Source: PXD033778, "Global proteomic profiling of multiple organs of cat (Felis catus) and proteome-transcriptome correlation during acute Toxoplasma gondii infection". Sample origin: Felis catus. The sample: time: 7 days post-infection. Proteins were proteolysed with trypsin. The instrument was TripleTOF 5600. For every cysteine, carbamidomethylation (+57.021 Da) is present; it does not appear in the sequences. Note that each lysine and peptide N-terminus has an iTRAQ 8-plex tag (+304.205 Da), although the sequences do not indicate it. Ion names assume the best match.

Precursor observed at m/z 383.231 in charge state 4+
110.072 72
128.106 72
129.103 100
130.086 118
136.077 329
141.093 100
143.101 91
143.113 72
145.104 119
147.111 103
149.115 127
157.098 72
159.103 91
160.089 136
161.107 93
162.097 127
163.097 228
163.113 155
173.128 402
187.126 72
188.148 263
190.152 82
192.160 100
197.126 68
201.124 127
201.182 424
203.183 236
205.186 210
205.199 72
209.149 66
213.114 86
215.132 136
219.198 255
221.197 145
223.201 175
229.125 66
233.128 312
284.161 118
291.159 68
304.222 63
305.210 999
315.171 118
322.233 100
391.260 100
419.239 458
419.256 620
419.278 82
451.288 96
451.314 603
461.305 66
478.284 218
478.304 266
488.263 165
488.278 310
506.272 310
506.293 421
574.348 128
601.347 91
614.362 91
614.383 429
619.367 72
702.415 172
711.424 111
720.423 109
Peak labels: 451.31 -> y1+ +K, 614.38 -> y2+ +Y, 711.42 -> y3+ +P, 419.26 -> b1+ +N, 506.29 -> b2+ +S, 619.37 -> b3+ +I, 720.42 -> b4+ +T, 488.28 -> b2-H2O+, 702.42 -> b4-H2O+, 391.26 -> a1+, 478.28 -> a2+, 136.08 -> Imm-Y, 305.21 -> cleaved tag
Sequences that fit:
1. NSITVPYK (very high)
Molecular formula: C56[13C]14H116N16[15N]2O19
Matched intensity: 38%
Cleavages seen: 7 of 7
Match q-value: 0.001
Order taken from the database: none